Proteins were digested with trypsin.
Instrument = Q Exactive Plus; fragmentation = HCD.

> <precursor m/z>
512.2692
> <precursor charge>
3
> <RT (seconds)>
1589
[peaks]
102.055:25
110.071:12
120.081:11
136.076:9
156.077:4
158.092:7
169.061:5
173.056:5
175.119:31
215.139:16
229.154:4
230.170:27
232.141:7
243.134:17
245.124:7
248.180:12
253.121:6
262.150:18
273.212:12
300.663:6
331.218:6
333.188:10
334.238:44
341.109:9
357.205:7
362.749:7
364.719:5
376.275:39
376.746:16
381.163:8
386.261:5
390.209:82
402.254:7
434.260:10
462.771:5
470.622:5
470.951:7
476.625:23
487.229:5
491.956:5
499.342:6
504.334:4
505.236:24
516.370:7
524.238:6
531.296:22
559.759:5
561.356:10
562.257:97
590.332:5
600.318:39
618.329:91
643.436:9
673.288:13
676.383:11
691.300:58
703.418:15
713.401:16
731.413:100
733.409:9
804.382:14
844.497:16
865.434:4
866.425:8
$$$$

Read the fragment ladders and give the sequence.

For precursor m/z 512.2692 and charge 3+: neutral mass 1533.786 Da.

y ions in order from the C-terminus, measured from water plus a proton (19.018):
y1 175.119: +156.101 = R
y2 262.150: +87.031 = S
y3 333.188: +71.038 = A
y4 390.209: +57.021 = G
y5 505.236: +115.027 = perhaps D
y6 562.257: +57.021 = G
y7 691.300: +129.043 = E
y8 804.382: +113.082 = L/I
MH+ minus the last y ion: 730.41 = an unassigned stretch

b series, read from the N-terminus, beginning at a proton (1.007):
b1 331.218: +330.211 = T with the terminal +229.16
b2 402.254: +71.036 = A
b3 531.296: +129.042 = E
b4 618.329: +87.033 = S
b5 731.413: +113.084 = L/I
b6 844.497: +113.084 = L/I

Combined: (tmt)-TAESLLEG[115.027 Da]GASR. These steps give only the mass of each gap. L = Leu or Ile.

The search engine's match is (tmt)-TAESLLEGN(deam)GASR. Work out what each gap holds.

N(deam) weighs 115.027, for the gap of 115.027.
The whole peptide comes to 1533.784 Da, against 1533.786 measured.

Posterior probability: 0.99
Peaks accounted for:
mz,ion
102.055,Imm-E
158.092,y1-NH3
173.056,int GN(deam)
175.119,y1
215.139,int LE-CO
230.170,cleaved tag
243.134,int LE
245.124,y2-NH3
253.121,y5^2
262.150,y2
331.218,b1
333.188,y3
390.209,y4
402.254,b2
487.229,y5-H2O
505.236,y5
531.296,b3
562.257,y6
590.332,a4
600.318,b4-H2O
618.329,b4
673.288,y7-H2O
691.300,y7
703.418,a5
713.401,b5-H2O
731.413,b5
804.382,y8
844.497,b6